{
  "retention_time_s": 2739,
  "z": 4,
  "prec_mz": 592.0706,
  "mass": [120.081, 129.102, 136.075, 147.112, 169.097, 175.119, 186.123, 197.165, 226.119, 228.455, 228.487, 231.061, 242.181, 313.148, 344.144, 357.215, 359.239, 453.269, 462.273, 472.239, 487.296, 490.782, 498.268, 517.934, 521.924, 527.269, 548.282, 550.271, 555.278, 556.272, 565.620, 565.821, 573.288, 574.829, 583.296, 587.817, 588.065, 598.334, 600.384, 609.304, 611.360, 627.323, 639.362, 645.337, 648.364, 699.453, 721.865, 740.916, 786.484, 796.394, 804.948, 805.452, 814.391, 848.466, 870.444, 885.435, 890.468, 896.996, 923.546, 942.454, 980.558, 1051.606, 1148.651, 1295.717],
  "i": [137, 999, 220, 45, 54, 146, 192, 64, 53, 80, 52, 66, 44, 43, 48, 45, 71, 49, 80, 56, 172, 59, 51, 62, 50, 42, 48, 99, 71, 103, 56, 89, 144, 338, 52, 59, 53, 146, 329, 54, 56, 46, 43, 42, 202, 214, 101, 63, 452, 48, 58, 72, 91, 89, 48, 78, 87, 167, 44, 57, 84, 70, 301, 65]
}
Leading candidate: KLDDTPSGAGKFPAGHSVIQLAR
Confidence: 99%
Other contenders: -
Molecular formula: C104H169N31O32
Theoretical neutral mass: 2364.2550 Da
Precursor error: -0.7 ppm
Share of listed intensity explained: 70%
Bonds covered: 19 of 22
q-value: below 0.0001
Organism: Homo sapiens
Measured neutral mass: 2364.253 Da
Peak assignments: 120.081 (immonium F); 169.097 (PA internal); 175.119 (y1); 186.123 (GK internal); 226.119 (PAG internal); 231.061 (DD internal); 313.148 (PSGA internal); 344.144 (LDD internal); 357.215 (b3); 359.239 (y3); 453.269 (y8-H2O(2+)); 462.273 (y8(2+)); 472.239 (b4); 487.296 (y4); 490.782 (y9(2+)); 498.268 (PSGAGK internal); 527.269 (b16(3+)); 555.278 (b5-H2O); 556.272 (b17(3+)); 565.821 (y11-H2O(2+)); 573.288 (b5); 574.829 (y11(2+)); 587.817 (parent-NH3(4+)); 588.065 (parent-NH3(4+) isotope); 598.334 (y18(3+)); 600.384 (y5); 609.304 (b12(2+)); 639.362 (y12-H2O(2+)); 648.364 (y12(2+)); 699.453 (y6); 721.865 (b15(2+)); 740.916 (y14(2+)); 786.484 (y7); 796.394 (b8-H2O); 804.948 (y16(2+)); 805.452 (y16(2+) isotope); 814.391 (b8); 848.466 (y17(2+)); 885.435 (b9); 896.996 (y18(2+)); 923.546 (y8); 942.454 (b10); 980.558 (y9); 1051.606 (y10); 1148.651 (y11); 1295.717 (y12)

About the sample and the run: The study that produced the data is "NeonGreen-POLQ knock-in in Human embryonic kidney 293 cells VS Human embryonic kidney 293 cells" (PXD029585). The sample originates from Homo sapiens. Experimental condition: strain: HEK-293T; material: nuclear extract; extract: mNeonGreen-Trap immunoprecipitation. Protein digestion was performed with trypsin. Which instrument and fragmentation? Orbitrap Exploris 480 and HCD.